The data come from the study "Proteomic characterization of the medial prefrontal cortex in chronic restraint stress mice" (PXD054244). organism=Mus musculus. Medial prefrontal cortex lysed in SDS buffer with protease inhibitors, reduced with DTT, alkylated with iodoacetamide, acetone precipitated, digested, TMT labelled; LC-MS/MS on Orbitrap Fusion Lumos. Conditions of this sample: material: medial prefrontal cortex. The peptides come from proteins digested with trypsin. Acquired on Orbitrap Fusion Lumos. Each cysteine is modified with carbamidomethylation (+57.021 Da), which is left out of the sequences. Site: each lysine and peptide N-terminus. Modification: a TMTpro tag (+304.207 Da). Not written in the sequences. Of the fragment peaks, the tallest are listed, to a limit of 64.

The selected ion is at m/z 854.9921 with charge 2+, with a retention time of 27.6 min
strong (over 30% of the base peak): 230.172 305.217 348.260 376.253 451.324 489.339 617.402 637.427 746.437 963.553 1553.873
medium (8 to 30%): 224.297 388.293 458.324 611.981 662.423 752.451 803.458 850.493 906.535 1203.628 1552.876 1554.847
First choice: AIQEGPGDSVK
Confidence: 99%
PTMs: only the fixed ones
Chemical formula: C62[13C]14H127N15[15N]4O24
Precursor mass error: +2.6 ppm
Share of listed intensity explained: 71%
Backbone bonds with an ion: 8 of 10
Protein match: Kinesin light chain 4 (Klc4, Q9DBS5)
Protein positions: 518-528
Neutral mass: 1707.970 Da
Residues whose order the peaks leave open: P6-G7, S9-V10
Labelled peaks:
305.217,intact tag
348.260,a1
376.253,b1
451.324,y1
489.339,b2
617.402,b3
637.427,y3
746.437,b4
752.451,y4
803.458,b5
906.535,y6
963.553,y7
1203.628,y9-NH3